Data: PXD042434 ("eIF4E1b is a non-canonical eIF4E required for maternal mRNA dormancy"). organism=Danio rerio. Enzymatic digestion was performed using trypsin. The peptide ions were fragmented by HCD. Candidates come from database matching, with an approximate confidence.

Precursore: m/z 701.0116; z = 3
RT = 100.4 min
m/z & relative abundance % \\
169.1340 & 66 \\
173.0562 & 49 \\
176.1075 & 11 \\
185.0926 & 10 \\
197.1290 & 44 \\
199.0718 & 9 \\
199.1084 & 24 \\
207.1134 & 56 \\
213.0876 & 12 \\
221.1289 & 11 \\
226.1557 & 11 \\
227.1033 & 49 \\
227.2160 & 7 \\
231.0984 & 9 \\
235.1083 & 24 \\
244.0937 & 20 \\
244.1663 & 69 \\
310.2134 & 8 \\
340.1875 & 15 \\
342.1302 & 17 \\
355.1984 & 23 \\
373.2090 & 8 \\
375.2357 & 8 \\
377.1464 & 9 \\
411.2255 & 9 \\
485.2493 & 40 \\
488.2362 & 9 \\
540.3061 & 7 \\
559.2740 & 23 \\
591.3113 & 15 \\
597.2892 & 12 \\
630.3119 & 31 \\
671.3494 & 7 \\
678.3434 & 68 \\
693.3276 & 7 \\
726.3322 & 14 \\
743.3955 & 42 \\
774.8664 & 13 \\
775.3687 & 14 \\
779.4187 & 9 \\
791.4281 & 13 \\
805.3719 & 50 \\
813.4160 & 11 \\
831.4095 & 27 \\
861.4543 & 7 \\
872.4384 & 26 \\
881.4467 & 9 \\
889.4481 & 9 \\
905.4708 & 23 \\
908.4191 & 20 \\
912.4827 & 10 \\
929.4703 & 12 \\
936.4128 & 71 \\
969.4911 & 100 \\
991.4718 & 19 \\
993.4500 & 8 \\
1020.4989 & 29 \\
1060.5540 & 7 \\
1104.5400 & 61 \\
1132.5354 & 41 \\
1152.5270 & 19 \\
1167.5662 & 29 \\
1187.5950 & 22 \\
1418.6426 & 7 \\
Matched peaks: 169.13 is int(PV-CO) | 173.06 is b2 | 197.13 is int(PV) | 199.11 is int(PE-CO) | 226.16 is y2-H2O | 227.10 is int(PE) | 244.09 is b3 | 244.17 is y2 | 310.21 is int(PVI) | 340.19 is int(PEL) | 342.13 is int(DEP) | 355.20 is y3-H2O | 373.21 is y3 | 411.23 is int(PELA) | 485.25 is y9^2+ | 488.24 is y4 | 559.27 is y5 | 597.29 is int(PELAAD) | 630.31 is y6 | 693.33 is int(PVITE(+21.98)M) | 743.40 is y7 | 774.87 is y14^2+ | 775.37 is y14^2+ isotope | 805.37 is b8 | 831.41 is y15^2+ | 872.44 is y8 | 908.42 is a9 | 929.47 is y17^2+ | 936.41 is b9 | 969.49 is y9 | 1104.54 is a11 | 1132.54 is b11
Likeliest peptide: DGAPVITEMPVPELAADEPK with a sodium ion in place of a proton (+21.982 Da) (unlocalised)
Reliability: highly likely, 90%
From protein: Eukaryotic translation initiation factor 4 gamma 1a isoform X1 (eif4g1a, A0A8M3B020)
Location: 453-472
Organism: Danio rerio
Measured neutral mass: 2100.013 Da